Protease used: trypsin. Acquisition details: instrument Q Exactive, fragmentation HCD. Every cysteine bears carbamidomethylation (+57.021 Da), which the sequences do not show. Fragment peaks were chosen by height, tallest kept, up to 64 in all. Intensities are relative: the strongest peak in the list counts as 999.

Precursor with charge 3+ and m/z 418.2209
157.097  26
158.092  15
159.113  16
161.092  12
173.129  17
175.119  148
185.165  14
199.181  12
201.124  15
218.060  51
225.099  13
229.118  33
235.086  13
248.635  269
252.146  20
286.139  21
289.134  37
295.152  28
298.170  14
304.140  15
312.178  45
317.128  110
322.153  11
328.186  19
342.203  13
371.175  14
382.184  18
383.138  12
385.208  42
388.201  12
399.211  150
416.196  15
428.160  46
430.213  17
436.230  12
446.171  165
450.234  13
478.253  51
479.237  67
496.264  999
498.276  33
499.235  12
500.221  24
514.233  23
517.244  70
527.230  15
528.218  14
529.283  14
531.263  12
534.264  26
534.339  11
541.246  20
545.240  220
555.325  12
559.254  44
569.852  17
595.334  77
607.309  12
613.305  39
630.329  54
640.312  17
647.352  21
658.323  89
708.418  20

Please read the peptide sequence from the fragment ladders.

The precursor appears at m/z 418.2209 with charge 3+; its neutral mass is 1251.641 Da.

y fragments, read from the C-terminus, starting with one water and one proton (19.018):
y1 175.119: +156.101 = R
y2 312.178: +137.059 = H
y3 399.211: +87.033 = S
y4 496.264: +97.053 = P
y5 595.334: +99.070 = V
y6 708.418: +113.084 = L/I
Between the last y ion and the whole peptide (MH+): 544.23 = an unassigned stretch

b ladder from the N-terminus, baseline proton = 1.007:
b2 218.060: +217.053 = a gap consistent with C(+57.02) + G
b3 317.128: +99.068 = V
b4 446.171: +129.043 = E
b5 545.240: +99.069 = V
b6 658.323: +113.083 = L/I

Combined: (217.053 Da)VEVLVPSHR. These steps give only the mass of each gap. I and L are not distinguished.

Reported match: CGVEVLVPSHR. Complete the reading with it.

C(+57.02)G weighs 217.052, for the gap of 217.053.
Whole peptide: calculated 1251.639 Da, measured 1251.641.

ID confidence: 99%
Peak annotations: 157.097 = GV internal | 158.092 = y1-NH3 | 175.119 = y1 | 201.124 = VE-CO internal | 218.060 = b2 | 225.099 = SH internal | 229.118 = VE internal | 248.635 = y4++ | 286.139 = GVE internal | 289.134 = a3 | 295.152 = y2-NH3 | 298.170 = y5++ | 304.140 = PSH-H2O internal | 312.178 = y2 | 317.128 = b3 | 322.153 = PSH internal | 328.186 = VEV internal | 342.203 = EVL internal | 382.184 = y3-NH3 | 385.208 = GVEV internal | 399.211 = y3 | 428.160 = b4-H2O | 446.171 = b4 | 478.253 = y4-H2O | 479.237 = y4-NH3 | 496.264 = y4 | 517.244 = a5 | 527.230 = b5-H2O | 545.240 = b5 | 595.334 = y5 | 630.329 = a6 | 640.312 = b6-H2O | 658.323 = b6 | 708.418 = y6